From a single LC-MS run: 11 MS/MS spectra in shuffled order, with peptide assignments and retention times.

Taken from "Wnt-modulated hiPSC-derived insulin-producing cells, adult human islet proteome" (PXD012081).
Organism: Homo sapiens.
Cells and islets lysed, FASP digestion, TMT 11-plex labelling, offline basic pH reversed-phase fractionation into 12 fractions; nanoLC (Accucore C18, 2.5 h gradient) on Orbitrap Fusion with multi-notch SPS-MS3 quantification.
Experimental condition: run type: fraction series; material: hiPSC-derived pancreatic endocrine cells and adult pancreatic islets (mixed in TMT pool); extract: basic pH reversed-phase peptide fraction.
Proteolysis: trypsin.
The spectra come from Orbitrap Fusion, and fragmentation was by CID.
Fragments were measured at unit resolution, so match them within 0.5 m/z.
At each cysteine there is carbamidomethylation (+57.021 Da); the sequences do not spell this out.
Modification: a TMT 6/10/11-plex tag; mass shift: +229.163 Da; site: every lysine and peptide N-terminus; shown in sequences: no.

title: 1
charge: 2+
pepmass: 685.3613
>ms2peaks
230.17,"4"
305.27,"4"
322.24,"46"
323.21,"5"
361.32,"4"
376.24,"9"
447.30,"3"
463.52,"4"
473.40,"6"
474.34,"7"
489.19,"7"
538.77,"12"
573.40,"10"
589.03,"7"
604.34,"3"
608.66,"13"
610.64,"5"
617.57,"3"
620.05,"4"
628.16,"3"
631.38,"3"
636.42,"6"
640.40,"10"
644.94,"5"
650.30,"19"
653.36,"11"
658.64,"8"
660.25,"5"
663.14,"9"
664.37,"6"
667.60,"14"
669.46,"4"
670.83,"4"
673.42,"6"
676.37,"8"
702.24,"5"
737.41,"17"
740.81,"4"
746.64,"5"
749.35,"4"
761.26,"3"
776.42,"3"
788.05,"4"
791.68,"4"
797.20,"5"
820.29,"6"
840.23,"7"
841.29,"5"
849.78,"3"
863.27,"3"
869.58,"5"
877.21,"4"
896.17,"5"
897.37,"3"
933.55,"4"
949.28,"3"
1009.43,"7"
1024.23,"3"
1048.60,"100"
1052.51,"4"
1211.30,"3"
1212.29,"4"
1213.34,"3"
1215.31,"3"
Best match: MLVSCIDFR, probability 99%
Fragment assignments: y2-NH3 (305.27), y2 (322.24), b1 (361.32), b2 (474.34), b3 (573.40), p-H2O^2 (676.37), b6 (933.55), b7 (1048.60)
Eluted at 125.1 min

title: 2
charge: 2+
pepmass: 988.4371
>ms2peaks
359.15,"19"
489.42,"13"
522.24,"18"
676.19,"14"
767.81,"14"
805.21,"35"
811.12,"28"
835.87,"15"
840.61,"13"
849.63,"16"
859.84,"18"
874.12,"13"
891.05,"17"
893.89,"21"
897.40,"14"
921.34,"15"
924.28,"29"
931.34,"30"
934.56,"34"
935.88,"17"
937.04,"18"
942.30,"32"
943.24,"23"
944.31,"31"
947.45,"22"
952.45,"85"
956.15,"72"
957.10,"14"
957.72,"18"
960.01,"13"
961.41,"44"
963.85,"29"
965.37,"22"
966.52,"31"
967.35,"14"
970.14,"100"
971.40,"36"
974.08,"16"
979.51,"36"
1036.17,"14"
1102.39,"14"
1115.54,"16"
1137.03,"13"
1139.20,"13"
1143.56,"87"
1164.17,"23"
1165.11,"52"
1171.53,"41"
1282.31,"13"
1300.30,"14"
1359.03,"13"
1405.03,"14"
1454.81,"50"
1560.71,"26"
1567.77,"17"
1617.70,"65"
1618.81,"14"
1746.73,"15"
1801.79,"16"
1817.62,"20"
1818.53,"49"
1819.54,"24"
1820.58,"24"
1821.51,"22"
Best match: EGPYECAECEISFR, probability 99%
Fragment assignments: b1 (359.15), y4 (522.24), b4 (676.19), b5 (805.21), b6-H2O (947.45), b6 (965.37), p-H2O^2 (979.51), y9 (1171.53), b10 (1454.81), y12 (1560.71), b11 (1567.77), y13 (1617.70), y13 13C (1618.81), b13 (1801.79)
Eluted at 87.8 min

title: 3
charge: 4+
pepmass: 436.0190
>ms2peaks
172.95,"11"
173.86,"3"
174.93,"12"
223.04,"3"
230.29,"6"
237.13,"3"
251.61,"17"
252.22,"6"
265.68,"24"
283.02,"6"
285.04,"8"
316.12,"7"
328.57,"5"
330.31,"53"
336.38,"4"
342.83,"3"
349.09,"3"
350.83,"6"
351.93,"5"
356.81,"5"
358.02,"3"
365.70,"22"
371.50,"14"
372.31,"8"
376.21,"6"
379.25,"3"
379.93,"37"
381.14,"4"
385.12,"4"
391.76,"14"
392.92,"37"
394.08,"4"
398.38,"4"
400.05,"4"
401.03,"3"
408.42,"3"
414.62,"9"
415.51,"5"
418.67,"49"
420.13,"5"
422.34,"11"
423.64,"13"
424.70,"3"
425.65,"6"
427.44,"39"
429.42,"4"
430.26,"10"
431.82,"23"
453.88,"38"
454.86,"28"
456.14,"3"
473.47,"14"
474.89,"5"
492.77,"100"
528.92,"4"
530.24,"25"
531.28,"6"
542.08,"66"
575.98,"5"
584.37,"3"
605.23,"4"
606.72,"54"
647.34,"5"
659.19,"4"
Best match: YHEVLQLRPK, probability 98%
Fragment assignments: b2^2 (265.68), b3^2 (330.31), y1 (376.21), b4^2 (379.93), b8^3 (423.64), p-H2O^4 (431.82), y2 (473.47), y6^2 (492.77), b2 (530.24), b2 13C (531.28), y7^2 (542.08), y8^2 (606.72), b3 (659.19)
Eluted at 66.1 min

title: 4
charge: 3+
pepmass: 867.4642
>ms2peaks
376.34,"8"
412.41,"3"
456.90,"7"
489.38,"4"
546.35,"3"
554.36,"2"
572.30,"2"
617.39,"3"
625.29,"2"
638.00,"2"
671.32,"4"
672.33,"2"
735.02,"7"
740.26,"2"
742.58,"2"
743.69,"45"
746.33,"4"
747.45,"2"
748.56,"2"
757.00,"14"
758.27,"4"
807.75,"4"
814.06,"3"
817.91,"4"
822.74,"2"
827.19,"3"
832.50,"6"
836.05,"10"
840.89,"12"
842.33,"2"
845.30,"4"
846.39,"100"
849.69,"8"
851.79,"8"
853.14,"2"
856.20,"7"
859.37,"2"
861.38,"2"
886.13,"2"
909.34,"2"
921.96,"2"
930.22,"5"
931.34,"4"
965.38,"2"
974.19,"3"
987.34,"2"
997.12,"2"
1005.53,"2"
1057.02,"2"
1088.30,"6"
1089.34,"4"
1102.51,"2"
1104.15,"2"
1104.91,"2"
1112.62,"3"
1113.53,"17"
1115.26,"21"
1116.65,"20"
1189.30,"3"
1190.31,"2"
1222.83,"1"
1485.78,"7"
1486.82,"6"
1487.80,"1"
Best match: ASPSVSTAGQPNWNLDEQLK, probability 99%
Fragment assignments: y2 (489.38), y3 (617.39), b5 (671.32), b5 13C (672.33), b6-H2O (740.26), y10^2 (743.69), y4 (746.33), y4 13C (747.45), b13^2 (757.00), b6 (758.27), b14^2 (814.06), y12^2 (836.05), b7 (859.37), b8 (930.22), b9 (987.34), y7 (1088.30), y7 13C (1089.34), b19^2 (1113.53), b10 (1115.26), y10 (1485.78), y10 13C (1486.82)
Eluted at 126.6 min

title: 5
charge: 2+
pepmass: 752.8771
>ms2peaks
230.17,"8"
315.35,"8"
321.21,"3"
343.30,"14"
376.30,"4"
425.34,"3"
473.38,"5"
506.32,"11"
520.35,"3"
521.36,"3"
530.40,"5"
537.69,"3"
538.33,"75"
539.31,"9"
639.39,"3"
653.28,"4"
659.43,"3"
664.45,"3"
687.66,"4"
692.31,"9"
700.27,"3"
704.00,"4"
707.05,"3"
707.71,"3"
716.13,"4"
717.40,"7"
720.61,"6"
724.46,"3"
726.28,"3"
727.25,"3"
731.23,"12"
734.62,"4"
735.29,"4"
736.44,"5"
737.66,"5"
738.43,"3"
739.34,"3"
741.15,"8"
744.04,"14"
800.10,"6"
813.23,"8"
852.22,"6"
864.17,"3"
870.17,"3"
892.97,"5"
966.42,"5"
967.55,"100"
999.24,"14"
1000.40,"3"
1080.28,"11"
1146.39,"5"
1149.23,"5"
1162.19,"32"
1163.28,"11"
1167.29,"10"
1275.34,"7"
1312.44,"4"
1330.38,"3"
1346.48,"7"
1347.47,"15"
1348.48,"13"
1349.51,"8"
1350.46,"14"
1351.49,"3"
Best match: IYWCDLSYR, probability 99%
Fragment assignments: b1 (343.30), b2 (506.32), y4 (538.33), y4 13C (539.31), y5 (653.28), a3 (664.45), b3 (692.31), p-H2O^2 (744.04), y6 (813.23), b4 (852.22), b5 (967.55), y7 (999.24), y7 13C (1000.40), b6 (1080.28), y8 (1162.19), y8 13C (1163.28), b7 (1167.29), b8-H2O (1312.44), b8 (1330.38)
Eluted at 116.0 min

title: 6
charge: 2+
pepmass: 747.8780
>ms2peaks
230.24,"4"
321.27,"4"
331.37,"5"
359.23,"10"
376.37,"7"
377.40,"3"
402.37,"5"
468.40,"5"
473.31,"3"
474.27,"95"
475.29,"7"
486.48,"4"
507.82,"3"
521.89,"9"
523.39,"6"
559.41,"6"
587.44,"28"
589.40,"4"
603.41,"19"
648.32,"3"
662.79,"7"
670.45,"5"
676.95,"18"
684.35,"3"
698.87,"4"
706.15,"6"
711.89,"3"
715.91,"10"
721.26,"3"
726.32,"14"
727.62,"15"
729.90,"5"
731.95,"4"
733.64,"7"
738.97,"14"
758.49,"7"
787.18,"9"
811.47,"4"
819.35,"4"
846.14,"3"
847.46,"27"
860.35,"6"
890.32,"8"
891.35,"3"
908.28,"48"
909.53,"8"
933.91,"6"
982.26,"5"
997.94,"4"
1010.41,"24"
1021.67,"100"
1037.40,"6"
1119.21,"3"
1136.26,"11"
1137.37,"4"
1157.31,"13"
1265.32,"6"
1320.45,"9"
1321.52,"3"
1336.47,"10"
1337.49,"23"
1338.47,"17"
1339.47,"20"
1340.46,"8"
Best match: EDIPYYFYR, probability 99%
Fragment assignments: a1 (331.37), b1 (359.23), b2 (474.27), b2 13C (475.29), a3 (559.41), b3 (587.44), y4 (648.32), b4 (684.35), p-H2O^2 (738.97), y5 (811.47), b5 (847.46), y6 (908.28), b6 (1010.41), y7 (1021.67), y8 (1136.26), y8 13C (1137.37), b7 (1157.31), b8 (1320.45), b8 13C (1321.52)
Eluted at 110.3 min

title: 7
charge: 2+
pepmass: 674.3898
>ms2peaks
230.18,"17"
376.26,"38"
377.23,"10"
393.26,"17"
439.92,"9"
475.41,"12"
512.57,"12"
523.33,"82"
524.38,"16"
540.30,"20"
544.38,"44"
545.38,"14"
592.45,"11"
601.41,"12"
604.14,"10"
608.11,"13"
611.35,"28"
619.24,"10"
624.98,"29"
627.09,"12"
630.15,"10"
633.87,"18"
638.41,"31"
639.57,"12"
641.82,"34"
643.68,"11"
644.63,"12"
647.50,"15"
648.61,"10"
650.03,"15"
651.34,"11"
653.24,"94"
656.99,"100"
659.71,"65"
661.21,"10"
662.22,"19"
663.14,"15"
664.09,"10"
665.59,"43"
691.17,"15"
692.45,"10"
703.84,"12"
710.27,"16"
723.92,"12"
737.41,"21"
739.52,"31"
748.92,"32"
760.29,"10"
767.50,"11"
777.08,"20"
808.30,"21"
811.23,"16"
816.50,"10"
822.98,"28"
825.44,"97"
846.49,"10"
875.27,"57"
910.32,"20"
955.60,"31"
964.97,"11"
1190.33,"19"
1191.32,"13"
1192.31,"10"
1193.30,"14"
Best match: YFAVDFK, probability 99%
Fragment assignments: y1 (376.26), y1 13C (377.23), b1 (393.26), y2 (523.33), y2 13C (524.38), b2 (540.30), b3 (611.35), y3 (638.41), y3 13C (639.57), p-H2O^2 (665.59), b4-H2O (692.45), b4 (710.27), y4 (737.41), b5 (825.44), y6 (955.60)
Eluted at 125.7 min

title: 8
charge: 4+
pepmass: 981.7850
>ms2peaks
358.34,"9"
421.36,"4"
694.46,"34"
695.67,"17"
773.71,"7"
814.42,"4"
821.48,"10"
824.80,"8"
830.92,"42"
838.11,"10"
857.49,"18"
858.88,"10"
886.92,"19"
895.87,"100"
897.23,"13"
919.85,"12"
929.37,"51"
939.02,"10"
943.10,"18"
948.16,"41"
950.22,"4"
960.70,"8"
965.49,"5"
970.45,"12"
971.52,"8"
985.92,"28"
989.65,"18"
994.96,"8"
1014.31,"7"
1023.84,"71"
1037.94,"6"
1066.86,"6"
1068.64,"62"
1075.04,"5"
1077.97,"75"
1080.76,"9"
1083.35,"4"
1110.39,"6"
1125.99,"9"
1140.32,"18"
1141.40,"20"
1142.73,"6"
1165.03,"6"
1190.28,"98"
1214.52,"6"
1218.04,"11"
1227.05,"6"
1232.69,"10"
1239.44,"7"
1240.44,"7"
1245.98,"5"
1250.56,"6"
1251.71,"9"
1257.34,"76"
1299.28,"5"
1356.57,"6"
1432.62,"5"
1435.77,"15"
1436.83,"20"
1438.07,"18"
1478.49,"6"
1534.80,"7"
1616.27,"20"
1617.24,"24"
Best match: QPTEEEASSKEDSAPSKPVVGIIYPPPEVR, probability 99%
Fragment assignments: b1 (358.34), y6 (694.46), b10^2 (773.71), b5 (814.42), b17^3 (830.92), b11^2 (838.11), y7 (857.49), b19^3 or b12^2 (895.87), y14^2 (897.23), b13^2 (939.02), b21^3 (948.16), y8 (970.45), y8 13C (971.52), b22^3 (985.92), y24^3 (994.96), b16^2 (1066.86), b24^3 (1077.97), y26^3 (1080.76), y19^2 (1125.99), y20^2 (1190.28), b28^3 (1218.04), y13 (1435.77), b23^2 (1534.80), b24^2 (1616.27)
Eluted at 131.0 min

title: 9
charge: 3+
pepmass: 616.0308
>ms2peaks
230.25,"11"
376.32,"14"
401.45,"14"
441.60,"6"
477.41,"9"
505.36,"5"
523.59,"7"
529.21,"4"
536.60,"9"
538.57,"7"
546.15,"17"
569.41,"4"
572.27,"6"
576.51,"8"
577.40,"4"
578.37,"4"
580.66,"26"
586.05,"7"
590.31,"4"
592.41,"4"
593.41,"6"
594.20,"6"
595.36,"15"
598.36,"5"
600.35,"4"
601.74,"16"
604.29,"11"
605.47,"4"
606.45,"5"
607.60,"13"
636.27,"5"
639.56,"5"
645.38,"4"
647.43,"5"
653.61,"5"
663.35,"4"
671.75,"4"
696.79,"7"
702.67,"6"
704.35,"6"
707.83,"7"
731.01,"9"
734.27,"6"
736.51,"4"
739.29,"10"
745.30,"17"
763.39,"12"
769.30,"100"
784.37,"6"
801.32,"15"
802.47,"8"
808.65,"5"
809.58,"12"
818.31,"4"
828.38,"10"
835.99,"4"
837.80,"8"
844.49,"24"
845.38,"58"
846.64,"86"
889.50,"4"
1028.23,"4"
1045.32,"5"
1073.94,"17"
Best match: GVCVRPFPGAVTK, probability 99%
Fragment assignments: y1 (376.32), y2 (477.41), b3 (546.15), y3 (576.51), b9^2 (600.35), y9^2 (601.74), b4 (645.38), y4 (647.43), y5 (704.35), y11^2 (731.01), b5 or y6 (801.32)
Eluted at 89.4 min

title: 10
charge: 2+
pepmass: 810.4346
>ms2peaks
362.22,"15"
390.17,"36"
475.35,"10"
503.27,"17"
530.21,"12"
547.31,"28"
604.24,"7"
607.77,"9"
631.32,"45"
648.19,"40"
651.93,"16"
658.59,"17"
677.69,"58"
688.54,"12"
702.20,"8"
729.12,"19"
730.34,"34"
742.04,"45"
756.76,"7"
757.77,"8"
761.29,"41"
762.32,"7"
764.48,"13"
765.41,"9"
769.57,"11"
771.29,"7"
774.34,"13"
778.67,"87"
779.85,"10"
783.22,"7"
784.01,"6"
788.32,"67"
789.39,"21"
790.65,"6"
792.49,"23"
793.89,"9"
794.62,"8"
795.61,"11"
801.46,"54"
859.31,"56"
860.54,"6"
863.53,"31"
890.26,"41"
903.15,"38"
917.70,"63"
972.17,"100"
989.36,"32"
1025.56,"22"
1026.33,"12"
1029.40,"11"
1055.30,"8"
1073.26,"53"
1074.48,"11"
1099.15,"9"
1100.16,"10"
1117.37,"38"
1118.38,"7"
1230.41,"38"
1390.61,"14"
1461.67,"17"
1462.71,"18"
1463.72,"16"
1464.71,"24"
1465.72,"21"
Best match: CIQVEITPTSSR, probability 99%
Fragment assignments: a1 (362.22), b1 (390.17), a2 (475.35), b2 (503.27), y5-NH3 (530.21), y5 (547.31), b3 (631.32), y6 (648.19), a4 (702.20), b4 (730.34), y7 (761.29), y7 13C (762.32), p-H2O^2 (801.46), b5 (859.31), y8 (890.26), y9 (989.36), b7-H2O (1055.30), b7 (1073.26), y10 (1117.37), y10 13C (1118.38), y11 (1230.41)
Eluted at 72.7 min

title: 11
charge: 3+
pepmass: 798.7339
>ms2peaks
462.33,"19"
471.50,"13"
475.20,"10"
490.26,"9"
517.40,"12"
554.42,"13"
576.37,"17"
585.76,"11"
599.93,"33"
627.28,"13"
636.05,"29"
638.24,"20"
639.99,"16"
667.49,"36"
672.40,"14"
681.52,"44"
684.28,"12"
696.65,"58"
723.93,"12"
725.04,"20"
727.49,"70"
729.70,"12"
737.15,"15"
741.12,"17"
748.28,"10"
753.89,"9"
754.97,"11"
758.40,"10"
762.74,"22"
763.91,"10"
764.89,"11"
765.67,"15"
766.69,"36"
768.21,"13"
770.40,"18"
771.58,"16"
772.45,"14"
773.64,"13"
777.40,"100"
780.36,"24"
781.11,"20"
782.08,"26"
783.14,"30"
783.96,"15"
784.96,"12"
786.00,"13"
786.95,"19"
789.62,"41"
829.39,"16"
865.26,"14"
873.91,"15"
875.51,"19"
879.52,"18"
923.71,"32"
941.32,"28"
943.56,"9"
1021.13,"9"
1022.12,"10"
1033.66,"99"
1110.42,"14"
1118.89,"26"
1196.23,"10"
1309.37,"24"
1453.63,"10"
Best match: IFHGIGSPCYPAQVYGQDR, probability 99%
Fragment assignments: a2 (462.33), b7^2 (471.50), y4 (475.20), b2 (490.26), y9^2 (517.40), b9^2 (599.93), b3 (627.28), y5 (638.24), b10-H2O^2 (672.40), b10^2 (681.52), b4 (684.28), y12^2 (727.49), b11^2 (729.70), y6 (737.15), b12^2 (765.67), b13^2 (829.39), y7 (865.26), b7 (941.32), y9 (1033.66), b18^2 (1110.42), y12 (1453.63)
Eluted at 111.1 min